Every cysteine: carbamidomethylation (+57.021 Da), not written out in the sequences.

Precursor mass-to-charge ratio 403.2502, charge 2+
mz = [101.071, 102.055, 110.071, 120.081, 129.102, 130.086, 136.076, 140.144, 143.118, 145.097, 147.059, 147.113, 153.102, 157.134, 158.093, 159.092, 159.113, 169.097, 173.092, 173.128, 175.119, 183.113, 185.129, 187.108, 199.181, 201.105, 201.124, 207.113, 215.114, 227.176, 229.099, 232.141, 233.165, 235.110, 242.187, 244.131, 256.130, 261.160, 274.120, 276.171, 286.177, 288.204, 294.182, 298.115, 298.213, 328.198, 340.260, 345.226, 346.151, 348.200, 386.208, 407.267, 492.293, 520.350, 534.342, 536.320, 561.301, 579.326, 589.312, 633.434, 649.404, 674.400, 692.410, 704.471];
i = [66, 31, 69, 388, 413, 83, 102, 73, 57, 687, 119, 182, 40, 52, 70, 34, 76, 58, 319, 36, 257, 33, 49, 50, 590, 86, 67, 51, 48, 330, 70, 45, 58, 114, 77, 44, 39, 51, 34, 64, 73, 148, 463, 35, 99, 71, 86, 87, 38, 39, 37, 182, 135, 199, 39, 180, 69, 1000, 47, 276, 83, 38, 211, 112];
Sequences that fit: {"LLSFLGR": "99%"}
Molecular formula: C38H64N10O9
Calculated monoisotopic mass: 804.4858 Da
Precursor mass error: +0.1 ppm
Explained intensity: 37%
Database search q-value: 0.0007
Order taken from the database: none
Fragment ions:
- y5, 579.326
- a2, 199.181
- imm(F), 120.081
- b2, 227.176
- y1, 175.119
- y6, 692.410
- y4, 492.293
- y3, 345.226
- y3-NH3, 328.198
- y1-NH3, 158.093
- y2-NH3, 215.114
- y2, 232.141
- y6-H2O, 674.400

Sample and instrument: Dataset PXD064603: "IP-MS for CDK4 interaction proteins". Species sampled: Homo sapiens. The sample was digested using trypsin. Instrument: Orbitrap Fusion Lumos (fragmentation by HCD).